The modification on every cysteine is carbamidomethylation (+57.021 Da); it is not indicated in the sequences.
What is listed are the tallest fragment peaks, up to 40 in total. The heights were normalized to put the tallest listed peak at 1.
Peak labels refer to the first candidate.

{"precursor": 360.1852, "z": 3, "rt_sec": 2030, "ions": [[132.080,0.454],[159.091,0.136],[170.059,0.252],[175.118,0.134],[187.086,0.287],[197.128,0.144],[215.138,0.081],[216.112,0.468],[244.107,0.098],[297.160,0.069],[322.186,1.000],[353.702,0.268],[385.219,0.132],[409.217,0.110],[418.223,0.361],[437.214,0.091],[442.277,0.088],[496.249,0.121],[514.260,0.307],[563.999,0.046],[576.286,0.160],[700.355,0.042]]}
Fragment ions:
* 159.091 = immonium W
* 175.118 = y1+
* 216.112 = a2+
* 244.107 = b2+
* 297.160 = y4++
* 322.186 = y2+
* 353.702 = y5++
* 385.219 = int. IRD
* 409.217 = y6-H2O++
* 418.223 = y6++
* 437.214 = y3+
* 514.260 = int. EIRD
* 576.286 = y4-NH3+
ID: GWEIRDFR
Confidence: 99%
Other candidates: none close
Molecular formula: C49H71N15O13
Matched intensity: 69%
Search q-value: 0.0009
Neutral mass: 1077.534 Da

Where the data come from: The sample was taken from Mycolicibacterium smegmatis. FLAG pull-downs were used to find interaction partners of the essential transcription factor CarD and of ApeB in Mycobacterium smegmatis. Eluates from CarD-FLAG, ApeB-FLAG and untagged wild-type strains were analysed at exponential and stationary growth phase, one run each. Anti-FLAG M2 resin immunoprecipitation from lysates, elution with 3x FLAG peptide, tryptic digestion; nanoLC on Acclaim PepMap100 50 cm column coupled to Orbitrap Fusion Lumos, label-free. Conditions of this sample: material: cells; genotype: ApeB-FLAG; treatment: anhydrotetracycline induction; dose: 10 ng/mL anhydrotetracycline; time: stationary phase (24 h); medium: Middlebrook 7H9 with 0.2% glycerol and 0.05% Tween 80; extract: anti-FLAG immunoprecipitation eluate. Protein digestion was performed with trypsin. Fragmentation was carried out by HCD, with Orbitrap Fusion Lumos as the instrument.